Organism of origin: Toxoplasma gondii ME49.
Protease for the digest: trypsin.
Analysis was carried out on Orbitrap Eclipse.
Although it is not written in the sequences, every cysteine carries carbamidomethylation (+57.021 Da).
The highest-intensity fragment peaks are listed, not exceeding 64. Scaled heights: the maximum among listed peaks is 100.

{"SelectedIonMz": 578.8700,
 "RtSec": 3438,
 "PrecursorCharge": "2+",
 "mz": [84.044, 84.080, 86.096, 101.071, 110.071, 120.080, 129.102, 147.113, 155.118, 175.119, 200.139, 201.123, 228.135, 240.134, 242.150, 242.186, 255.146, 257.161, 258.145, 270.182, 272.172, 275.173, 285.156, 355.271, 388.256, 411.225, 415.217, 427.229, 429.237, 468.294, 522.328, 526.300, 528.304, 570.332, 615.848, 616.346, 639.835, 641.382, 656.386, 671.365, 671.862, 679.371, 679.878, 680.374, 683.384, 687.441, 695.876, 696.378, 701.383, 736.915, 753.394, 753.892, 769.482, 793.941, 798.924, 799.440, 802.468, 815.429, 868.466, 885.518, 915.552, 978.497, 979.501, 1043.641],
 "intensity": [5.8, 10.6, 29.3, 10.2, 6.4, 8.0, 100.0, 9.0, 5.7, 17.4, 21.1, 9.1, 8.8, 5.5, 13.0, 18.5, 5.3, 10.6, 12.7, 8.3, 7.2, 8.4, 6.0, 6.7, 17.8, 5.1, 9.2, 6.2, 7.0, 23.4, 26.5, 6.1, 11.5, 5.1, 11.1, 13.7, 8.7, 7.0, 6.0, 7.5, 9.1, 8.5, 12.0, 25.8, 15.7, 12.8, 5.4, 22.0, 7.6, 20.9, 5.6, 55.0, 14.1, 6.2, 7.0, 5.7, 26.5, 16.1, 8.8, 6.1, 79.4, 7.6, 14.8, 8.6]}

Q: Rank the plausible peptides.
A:
1. LKLDSLVIQK [confident]

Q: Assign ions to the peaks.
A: y_1 +K 147.113, y_2 +Q 275.173, y_3 +I 388.256, y_6 +SLV 687.441, y_7 +D 802.468, y_8 +L 915.552, y_9 +K 1043.641, y_9^2+ 522.328, b_2 +LK 242.186, b_3 +L 355.271, b_7 769.482, y_1-H2O 129.102, y_2-H2O 257.161, y_2-NH3 258.145, int(DSLV) 415.217, int(LDSL) 429.237, imm. Q-NH3 84.044, imm. K-NH3 84.080, imm. L/I 86.096, imm. Q 101.071

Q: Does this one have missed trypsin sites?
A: 1 missed: after K2.

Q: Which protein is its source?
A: SWI2/SNF2 ISWI-like (AT hook) (TGME49_273870, S8F5C2), residues 647 to 656.

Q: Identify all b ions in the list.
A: b2, b3 and b7.